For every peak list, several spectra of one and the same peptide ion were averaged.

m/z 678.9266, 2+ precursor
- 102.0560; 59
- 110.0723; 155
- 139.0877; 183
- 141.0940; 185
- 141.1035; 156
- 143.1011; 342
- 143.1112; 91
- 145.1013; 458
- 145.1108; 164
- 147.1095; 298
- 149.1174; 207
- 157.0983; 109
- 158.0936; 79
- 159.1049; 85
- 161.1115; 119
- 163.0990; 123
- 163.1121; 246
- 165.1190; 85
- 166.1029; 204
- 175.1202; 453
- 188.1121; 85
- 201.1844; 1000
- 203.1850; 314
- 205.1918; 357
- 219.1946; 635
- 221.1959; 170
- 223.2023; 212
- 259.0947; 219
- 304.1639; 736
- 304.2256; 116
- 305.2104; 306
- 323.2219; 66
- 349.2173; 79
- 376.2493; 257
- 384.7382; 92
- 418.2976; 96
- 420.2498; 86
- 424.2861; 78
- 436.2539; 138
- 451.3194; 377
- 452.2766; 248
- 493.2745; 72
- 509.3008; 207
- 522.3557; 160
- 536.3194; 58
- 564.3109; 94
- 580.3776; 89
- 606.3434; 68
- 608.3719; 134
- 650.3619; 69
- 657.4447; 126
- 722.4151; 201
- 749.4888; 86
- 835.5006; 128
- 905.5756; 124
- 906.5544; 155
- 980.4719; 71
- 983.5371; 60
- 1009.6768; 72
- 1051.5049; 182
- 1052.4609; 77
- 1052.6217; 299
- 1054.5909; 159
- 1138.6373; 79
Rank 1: (+304.21)-FGVNLAK(+304.21) (very strong)
Chemical formula: C49[13C]14H105N15[15N]2O15 | Share of listed intensity explained: 17% | Bond coverage: 6 of 6 | From protein: Dihydrolipoyllysine-residue acetyltransferase component of pyruvate dehydrogenase complex (aceF, P06959) | Order taken from the database: none
Labelled peaks:
y1 451.3194
y2 522.3557
y4 749.4888
y6 905.5756
b1 452.2766
b2 509.3008
b3 608.3719
b4 722.4151
b5 835.5006
a1 424.2861
a3 580.3776
tag ion 305.2104

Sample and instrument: The sample originates from Escherichia coli. For these spectra the fragmentation method was HCD.